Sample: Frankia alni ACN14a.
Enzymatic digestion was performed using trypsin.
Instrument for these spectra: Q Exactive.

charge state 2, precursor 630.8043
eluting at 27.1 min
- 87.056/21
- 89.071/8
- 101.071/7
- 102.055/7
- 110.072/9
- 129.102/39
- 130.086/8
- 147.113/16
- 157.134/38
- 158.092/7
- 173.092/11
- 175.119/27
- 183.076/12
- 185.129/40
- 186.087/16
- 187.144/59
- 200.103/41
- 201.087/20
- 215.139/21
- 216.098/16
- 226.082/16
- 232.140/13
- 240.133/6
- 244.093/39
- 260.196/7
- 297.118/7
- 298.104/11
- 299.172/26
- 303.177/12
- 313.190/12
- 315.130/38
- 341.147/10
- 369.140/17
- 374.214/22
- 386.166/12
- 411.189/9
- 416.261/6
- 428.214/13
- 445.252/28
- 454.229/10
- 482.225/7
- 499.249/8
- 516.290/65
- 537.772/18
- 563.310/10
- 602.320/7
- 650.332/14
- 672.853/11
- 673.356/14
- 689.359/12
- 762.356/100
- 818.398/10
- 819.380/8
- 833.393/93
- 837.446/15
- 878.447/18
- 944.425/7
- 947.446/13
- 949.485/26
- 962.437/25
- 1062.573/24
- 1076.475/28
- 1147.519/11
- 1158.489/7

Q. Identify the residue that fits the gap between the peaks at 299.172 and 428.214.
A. The interval measures 129.042 and matches glutamate (E), residue mass 129.043.

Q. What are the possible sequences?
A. LANEAMDAAAAGR (99%)

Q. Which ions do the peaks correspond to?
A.
- 87.056: N immonium
- 102.055: E immonium
- 157.134: a2
- 158.092: y1-17
- 173.092: int(EA-28)
- 175.119: y1
- 183.076: int(EA-18)
- 185.129: b2
- 186.087: int(AN)
- 200.103: int(AAG)
- 201.087: int(EA)
- 216.098: int(NE-28)
- 226.082: int(NE-18)
- 232.140: y2
- 244.093: int(NE)
- 297.118: int(ANE-18)
- 299.172: b3
- 303.177: y3
- 315.130: int(ANE)
- 374.214: y4
- 386.166: int(ANEA)
- 411.189: b4-17
- 428.214: b4
- 445.252: y5
- 482.225: b5-17
- 499.249: b5
- 516.290: y6
- 762.356: y8
- 833.393: y9
- 944.425: y10-18
- 962.437: y10
- 1076.475: y11
- 1147.519: y12

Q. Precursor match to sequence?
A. m/z (calc) = 630.8037; error = +1.0 ppm.